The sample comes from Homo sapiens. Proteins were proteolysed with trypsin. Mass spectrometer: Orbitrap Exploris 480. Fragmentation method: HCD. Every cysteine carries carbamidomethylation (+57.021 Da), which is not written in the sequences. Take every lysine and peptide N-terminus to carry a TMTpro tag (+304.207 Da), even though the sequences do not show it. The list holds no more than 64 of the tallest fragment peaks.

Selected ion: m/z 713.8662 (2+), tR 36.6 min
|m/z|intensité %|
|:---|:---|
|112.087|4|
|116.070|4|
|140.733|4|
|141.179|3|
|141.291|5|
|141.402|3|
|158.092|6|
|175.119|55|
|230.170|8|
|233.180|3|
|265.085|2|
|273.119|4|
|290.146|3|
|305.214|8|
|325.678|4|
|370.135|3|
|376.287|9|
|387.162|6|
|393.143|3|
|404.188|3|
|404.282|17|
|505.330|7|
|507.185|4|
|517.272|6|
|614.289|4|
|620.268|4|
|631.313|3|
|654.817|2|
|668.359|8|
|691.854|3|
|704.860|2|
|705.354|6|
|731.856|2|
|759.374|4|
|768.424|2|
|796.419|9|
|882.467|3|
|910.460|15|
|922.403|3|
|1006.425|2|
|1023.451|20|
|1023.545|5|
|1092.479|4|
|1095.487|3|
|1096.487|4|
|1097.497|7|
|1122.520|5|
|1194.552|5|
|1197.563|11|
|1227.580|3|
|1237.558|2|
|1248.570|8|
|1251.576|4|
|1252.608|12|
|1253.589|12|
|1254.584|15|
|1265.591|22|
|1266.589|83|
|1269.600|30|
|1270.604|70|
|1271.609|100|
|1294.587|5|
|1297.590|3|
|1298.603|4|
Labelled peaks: 175.119 is y1 +R; 290.146 is y2 +D; 404.188 is y3 +N; 517.272 is y4 +L; 631.313 is y5 +N; 759.374 is y6 +Q; 922.403 is y7 +M[+31.9898]; 1023.451 is y8 +T; 404.282 is b1 +V; 505.330 is b2 +T; 668.359 is b3 +M[+31.9898]; 796.419 is b4 +Q; 910.460 is b5 +N; 1023.545 is b6 +L; 1252.608 is b8 +ND; 158.092 is y1-NH3; 273.119 is y2-NH3; 387.162 is y3-NH3; 614.289 is y5-NH3; 1006.425 is y8-NH3; 376.287 is a1; 768.424 is a4; 882.467 is a5; 704.860 is precursor-H2O^2; 705.354 is precursor-NH3^2; 393.143 is int. TM[+31.9898]Q; 507.185 is int. TM[+31.9898]QN; 112.087 is imm(R-NH3); 305.214 is cleaved tag
Interpretation: VTM[+31.9898]QNLNDR
ID confidence: good, 90%
Mods: dioxidation on M3
Molecular formula: C51[13C]7H100N16[15N]2O21S
Intensity explained: 34%
Backbone bonds with an ion: 8 of 8
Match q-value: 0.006
Neutral mass: 1425.718 Da